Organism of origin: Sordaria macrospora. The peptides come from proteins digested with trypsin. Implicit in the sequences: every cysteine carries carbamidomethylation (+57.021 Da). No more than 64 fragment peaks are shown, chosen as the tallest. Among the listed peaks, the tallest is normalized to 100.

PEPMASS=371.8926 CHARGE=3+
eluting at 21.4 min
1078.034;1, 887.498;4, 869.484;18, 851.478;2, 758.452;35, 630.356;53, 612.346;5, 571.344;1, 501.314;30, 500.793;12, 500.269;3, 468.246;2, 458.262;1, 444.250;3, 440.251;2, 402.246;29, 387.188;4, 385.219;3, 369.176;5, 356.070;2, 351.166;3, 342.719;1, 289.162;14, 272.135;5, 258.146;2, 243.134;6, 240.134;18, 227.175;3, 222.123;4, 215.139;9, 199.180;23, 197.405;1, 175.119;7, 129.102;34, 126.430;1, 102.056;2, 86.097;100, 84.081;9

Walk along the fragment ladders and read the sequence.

With m/z 371.8926 and charge 3+, the precursor has a neutral mass of 1112.656 Da.

y-ion series, C-terminus onward, starting at 19.018 (water plus a proton):
y1 175.119: +156.101 = R
y2 289.162: +114.043 = N
y3 402.246: +113.084 = L/I
y4 501.314: +99.068 = V
y5 630.356: +129.042 = E
y6 758.452: +128.096 = K
y7 887.498: +129.046 = E
Subtract the last y ion from the whole peptide (MH+): 226.17 = perhaps L/I + L/I

Sequence with mass gaps: (226.17 Da)EKEVLNR. Read L as L or I.

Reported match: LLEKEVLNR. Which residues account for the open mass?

LL accounts for the 226.17 gap (calc. 226.168).
Total: 1112.655 Da calculated, 1112.656 Da from the precursor.

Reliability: high, 99%
Peak assignments: imm K-NH3 84.081, imm L/I 86.097, imm E 102.056, y1 175.119, a2 199.180, int LE-CO 215.139, b2 227.175, int EK-H2O 240.134, int LE 243.134, int EK 258.146, y2-NH3 272.135, y2 289.162, int EKE-H2O 369.176, y3-NH3 385.219, int EKE 387.188, y3 402.246, y7²⁺ 444.250, int LEKE 500.269, y8²⁺ 500.793, y4 501.314, y5-H2O 612.346, y5 630.356, y6 758.452, y7-H2O 869.484, y7 887.498